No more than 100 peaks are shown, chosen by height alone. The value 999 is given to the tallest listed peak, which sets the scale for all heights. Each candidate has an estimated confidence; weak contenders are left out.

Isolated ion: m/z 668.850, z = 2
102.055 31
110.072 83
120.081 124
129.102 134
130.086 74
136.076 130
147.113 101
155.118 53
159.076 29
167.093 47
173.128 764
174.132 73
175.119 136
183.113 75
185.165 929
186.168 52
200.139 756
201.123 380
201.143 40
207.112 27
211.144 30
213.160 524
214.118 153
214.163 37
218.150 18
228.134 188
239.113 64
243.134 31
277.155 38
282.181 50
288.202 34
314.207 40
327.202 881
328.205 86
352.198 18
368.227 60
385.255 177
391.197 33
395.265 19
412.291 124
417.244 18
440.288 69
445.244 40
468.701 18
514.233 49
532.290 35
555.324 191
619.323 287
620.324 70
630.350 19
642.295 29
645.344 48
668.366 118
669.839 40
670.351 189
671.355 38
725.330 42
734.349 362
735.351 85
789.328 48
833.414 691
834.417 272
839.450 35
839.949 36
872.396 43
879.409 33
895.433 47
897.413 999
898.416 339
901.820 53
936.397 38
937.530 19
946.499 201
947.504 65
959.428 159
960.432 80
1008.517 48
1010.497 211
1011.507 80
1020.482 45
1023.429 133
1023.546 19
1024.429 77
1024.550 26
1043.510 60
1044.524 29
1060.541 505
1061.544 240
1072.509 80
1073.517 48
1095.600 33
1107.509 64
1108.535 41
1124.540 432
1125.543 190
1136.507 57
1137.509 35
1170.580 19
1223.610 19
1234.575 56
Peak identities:
y1: 175.119
y2: 288.202
y3: 385.255
y4: 532.290
y5: 619.323
y6: 734.349
y7: 897.413
y8: 1010.497
y9: 1124.540
y10: 1223.610
b2: 213.160
b3: 327.202
b4: 440.288
y3-NH3: 368.227
y5-CH4SO: 555.324
y6-CH4SO: 670.351
y7-CH4SO: 833.414
y7-H2O: 879.409
y8-CH4SO: 946.499
y9-CH4SO: 1060.541
y9-NH3: 1107.509
a2: 185.165
a4: 412.291
int(NI-CO): 200.139
int(PL): 211.144
int(VN): 214.118
int(NI): 228.134
int(IY): 277.155
int(NIY): 391.197
imm Y: 136.076
a2+i: 186.168
int(NI-CO)+i: 201.143
b2+i: 214.163
b3+i: 328.205
y5+i: 620.324
y6-CH4SO+i: 671.355
y6+i: 735.351
y7-CH4SO+i: 834.417
y7+i: 898.416
y8-CH4SO+i: 947.504
y8+i: 1011.507
y9-CH4SO+i: 1061.544
y9+i: 1125.543
Proposed peptides:
1. LVNIYDSM[Oxidation]PLR - 99%
Intensity explained: 71%
Bond coverage: 10 of 10
From protein: Exostosin-like 2 (EXTL2, Q9UBQ6)
Species: Homo sapiens
Measured neutral mass: 1335.685 Da

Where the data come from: Material from Homo sapiens was analysed. Sample details: extract: depleted plasma, basic reversed-phase peptide fraction; fraction: 4. The proteins had been digested by trypsin. Fragmentation = HCD.